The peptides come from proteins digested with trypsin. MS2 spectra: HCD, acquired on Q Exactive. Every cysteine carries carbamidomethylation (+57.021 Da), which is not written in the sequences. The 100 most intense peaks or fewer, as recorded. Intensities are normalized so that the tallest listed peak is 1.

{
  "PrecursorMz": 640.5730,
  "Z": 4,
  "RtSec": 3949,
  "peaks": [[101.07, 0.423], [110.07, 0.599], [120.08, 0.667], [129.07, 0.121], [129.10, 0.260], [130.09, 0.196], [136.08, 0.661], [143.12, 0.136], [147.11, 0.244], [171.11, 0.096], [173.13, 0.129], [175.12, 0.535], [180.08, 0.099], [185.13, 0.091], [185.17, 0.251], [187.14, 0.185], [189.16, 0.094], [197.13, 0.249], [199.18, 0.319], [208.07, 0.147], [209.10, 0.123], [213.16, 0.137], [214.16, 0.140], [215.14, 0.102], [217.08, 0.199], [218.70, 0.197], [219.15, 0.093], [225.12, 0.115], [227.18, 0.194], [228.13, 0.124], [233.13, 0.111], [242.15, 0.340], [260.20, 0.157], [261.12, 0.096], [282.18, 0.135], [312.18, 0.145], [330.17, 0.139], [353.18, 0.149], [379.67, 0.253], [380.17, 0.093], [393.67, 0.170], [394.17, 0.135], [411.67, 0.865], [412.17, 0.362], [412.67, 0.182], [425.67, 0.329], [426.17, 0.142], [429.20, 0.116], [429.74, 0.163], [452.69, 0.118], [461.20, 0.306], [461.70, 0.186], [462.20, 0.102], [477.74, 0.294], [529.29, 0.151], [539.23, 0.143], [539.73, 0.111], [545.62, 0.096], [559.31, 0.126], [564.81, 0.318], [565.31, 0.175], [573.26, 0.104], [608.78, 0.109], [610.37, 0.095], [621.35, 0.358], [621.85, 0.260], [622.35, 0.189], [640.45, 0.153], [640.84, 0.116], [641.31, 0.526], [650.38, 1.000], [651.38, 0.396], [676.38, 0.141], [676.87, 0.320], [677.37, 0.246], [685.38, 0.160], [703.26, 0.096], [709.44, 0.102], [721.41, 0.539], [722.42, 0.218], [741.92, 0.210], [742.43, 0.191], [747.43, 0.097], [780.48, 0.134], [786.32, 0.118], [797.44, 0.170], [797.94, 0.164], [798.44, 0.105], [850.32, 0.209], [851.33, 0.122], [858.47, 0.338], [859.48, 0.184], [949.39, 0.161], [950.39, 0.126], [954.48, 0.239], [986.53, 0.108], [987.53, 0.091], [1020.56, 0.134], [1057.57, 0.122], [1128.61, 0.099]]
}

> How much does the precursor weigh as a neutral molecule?
2558.263 Da, which is the difference m/z − 1.00728 multiplied by 4.

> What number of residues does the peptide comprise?
It has 22 residues.

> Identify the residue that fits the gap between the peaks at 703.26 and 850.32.
Observed 147.06, residue mass 147.07, matched to phenylalanine (F).

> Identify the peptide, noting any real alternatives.
  VGDHM[Oxidation]M[Oxidation]FVQLQLAAQHAPLQHR	0.99

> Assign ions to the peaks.
ion	m/z
immonium Q	101.07
immonium H	110.07
immonium F	120.08
a2	129.10
y1	175.12
int APL	282.18
y2	312.18
b7++	425.67
b7++ isotope	426.17
y7++	429.74
y9++	529.29
b9++	539.23
b9++ isotope	539.73
y10++	564.81
y10++ isotope	565.31
y11++	621.35
y11++ isotope	621.85
y11++ 2nd isotope	622.35
y5	650.38
y5 isotope	651.38
y12-NH3++	676.87
y12-NH3++ isotope	677.37
y12++	685.38
b6	703.26
y6	721.41
y6 isotope	722.42
y13++	741.92
y13++ isotope	742.43
b7-CH4SO	786.32
y14-NH3++	797.44
y14-NH3++ isotope	797.94
y14-NH3++ 2nd isotope	798.44
b7	850.32
b7 isotope	851.33
y7	858.47
y7 isotope	859.48
b8	949.39
b8 isotope	950.39
y8	986.53
y8 isotope	987.53
y9	1057.57
y10	1128.61

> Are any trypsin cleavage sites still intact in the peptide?
Missed cleavages: none.

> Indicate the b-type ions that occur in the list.
b6, b7, b8 and b9.